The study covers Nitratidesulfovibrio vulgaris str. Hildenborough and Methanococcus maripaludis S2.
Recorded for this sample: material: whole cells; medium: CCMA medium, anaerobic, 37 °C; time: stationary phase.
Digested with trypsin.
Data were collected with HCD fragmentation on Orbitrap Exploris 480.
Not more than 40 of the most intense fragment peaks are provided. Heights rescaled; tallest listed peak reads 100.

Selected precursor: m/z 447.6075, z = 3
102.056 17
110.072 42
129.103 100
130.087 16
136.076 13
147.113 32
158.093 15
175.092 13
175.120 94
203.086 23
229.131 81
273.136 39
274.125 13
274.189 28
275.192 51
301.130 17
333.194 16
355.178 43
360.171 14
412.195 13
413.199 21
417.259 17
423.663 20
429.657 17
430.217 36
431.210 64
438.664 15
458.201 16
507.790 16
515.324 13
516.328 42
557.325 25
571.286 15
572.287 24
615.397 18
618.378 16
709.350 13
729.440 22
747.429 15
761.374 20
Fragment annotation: y1-H2O = 129.10; y1-NH3 = 130.09; y1 = 147.11; y3 = 417.26; y9++ = 507.79; y4 = 516.33; y10++ = 557.33; y5 = 615.40; y6 = 729.44
Call: VKVADVNVVNRK (99%)
PTMs: none; Molecular formula: C58H105N19O17; Calculated mass: 1339.7936 Da; Share of listed intensity explained: 25%; Bonds covered: 7 of 11; From protein: Large ribosomal subunit protein uL23 (rplW, Q72CH8); Taxon: Nitratidesulfovibrio vulgaris; Stretches of unproven order: V1-K2, A4-V6, N10-R11